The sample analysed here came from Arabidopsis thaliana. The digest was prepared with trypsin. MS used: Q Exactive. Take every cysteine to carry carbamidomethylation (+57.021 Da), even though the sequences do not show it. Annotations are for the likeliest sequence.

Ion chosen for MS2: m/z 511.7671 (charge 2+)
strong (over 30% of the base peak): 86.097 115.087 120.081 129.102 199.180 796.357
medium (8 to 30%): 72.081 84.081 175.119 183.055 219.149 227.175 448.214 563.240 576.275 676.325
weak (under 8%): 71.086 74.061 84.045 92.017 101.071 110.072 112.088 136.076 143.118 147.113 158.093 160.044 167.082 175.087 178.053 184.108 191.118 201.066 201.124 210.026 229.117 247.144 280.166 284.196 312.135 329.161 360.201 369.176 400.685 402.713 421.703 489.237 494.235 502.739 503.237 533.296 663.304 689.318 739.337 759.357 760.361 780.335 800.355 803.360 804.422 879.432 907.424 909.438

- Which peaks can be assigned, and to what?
  175.119 = y(1), 360.201 = y(3), 489.237 = y(4), 576.275 = y(5), 739.337 = y(6), 796.357 = y(7), 909.438 = y(8), 227.175 = b(2), 284.196 = b(3), 158.093 = y(1)-NH3, 759.357 = b(7)-H2O, 199.180 = a(2), 84.045 = imm. E-H2O, 86.097 = imm. L/I, 112.088 = imm. R-NH3, 136.076 = imm. Y

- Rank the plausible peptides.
  IIGYSENAR
Chance of being right: 0.99
Also possible: nothing close

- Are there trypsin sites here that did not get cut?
  There are none.

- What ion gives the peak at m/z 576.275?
  m/z 576.275 = y(5); the last 5 residues (SENAR), charge 1+.

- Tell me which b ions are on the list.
  b2 and b3.

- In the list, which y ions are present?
  y1, y3, y4, y5, y6, y7 and y8.